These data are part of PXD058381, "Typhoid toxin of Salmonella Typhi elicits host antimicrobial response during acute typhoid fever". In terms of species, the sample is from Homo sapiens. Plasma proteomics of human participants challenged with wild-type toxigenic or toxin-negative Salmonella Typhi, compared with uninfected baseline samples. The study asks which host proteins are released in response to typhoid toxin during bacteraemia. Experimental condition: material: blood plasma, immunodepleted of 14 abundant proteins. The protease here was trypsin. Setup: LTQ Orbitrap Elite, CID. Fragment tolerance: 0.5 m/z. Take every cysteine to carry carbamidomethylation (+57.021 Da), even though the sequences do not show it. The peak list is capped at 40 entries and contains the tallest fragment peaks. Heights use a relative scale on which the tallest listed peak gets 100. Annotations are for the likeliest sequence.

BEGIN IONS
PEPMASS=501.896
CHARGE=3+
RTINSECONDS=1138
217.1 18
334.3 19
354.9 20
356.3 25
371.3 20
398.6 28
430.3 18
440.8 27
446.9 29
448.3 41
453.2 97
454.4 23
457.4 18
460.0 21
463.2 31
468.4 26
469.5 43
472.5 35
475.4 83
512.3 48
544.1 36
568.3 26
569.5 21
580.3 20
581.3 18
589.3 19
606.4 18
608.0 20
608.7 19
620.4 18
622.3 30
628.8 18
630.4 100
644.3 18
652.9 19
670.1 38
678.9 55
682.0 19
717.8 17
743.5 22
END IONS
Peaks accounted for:
217.1,a2
453.2,y12+++
463.2,b4-H2O or y8++
512.3,y9++
568.3,y4
628.8,b11++
630.4,y11++
678.9,y12++
Proposed sequence: FPVHPGTAECCTK
P(correct): 0.98
Not ruled out: none in contention
Mods: only the fixed ones; Calculated monoisotopic mass: 1502.6646 Da; Share of listed intensity explained: 32%; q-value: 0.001; Protein: Vitamin D-binding protein (GC, P02774); Organism: Homo sapiens; Order not fixed by the main ion series: V3-H4, P5-E9, T12-K13